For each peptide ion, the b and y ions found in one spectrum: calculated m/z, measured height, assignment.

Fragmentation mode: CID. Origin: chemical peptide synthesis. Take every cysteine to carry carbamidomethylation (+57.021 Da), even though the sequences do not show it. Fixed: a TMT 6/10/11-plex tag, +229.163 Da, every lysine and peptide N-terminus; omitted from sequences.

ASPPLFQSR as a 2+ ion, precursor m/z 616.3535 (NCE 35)
175.119 30 y1+
262.151 30 y2+
301.207 500 b1+
374.211 20 y6++
388.239 739 b2+
390.210 40 y3+
422.737 60 y7++
485.292 50 b3+
537.278 50 y4+
650.362 10 y5+
695.429 490 b5+
747.415 120 y6+
842.497 310 b6+
844.468 999 y7+
931.500 619 y8+
970.556 190 b7+
1057.588 200 b8+

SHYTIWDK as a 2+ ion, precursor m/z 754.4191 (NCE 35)
317.202 110 b1+
359.690 50 b4++
376.276 999 y1+
395.737 10 y4++
454.261 200 b2+
491.303 200 y2+
566.785 20 b7++
596.322 130 y7++
617.324 260 b3+
677.382 659 y3+
718.372 430 b4+
790.466 280 y4+
831.456 350 b5+
891.514 470 y5+
1017.536 120 b6+
1054.577 340 y6+
1132.562 899 b7+
1191.636 130 y7+

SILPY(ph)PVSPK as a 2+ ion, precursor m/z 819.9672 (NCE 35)
317.202 120 b1+
376.276 70 y1+
430.286 380 b2+
473.328 470 y2+
543.370 999 b3+
548.786 20 y7++
560.361 100 y3+
756.482 130 y5+
883.453 50 b5+
980.506 20 b6+
999.511 110 y6+
1079.574 70 b7+
1096.564 899 y7+
1166.606 20 b8+
1209.648 200 y8+
1263.659 10 b9+
1322.732 20 y9+

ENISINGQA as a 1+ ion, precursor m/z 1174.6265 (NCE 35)
359.213 60 b1+
473.256 280 b2+
586.340 450 b3+
673.372 599 b4+
702.378 10 y7+
786.456 579 b5+
816.421 20 y8+
900.499 669 b6+
957.520 290 b7+
1085.579 999 b8+

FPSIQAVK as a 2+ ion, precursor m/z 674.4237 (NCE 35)
376.276 230 y1+
377.239 430 b1+
474.291 20 b2+
475.344 130 y2+
546.381 140 y3+
561.323 90 b3+
787.524 40 y5+
802.466 70 b5+
873.503 90 b6+
874.556 70 y6+
971.609 999 y7+
972.572 450 b7+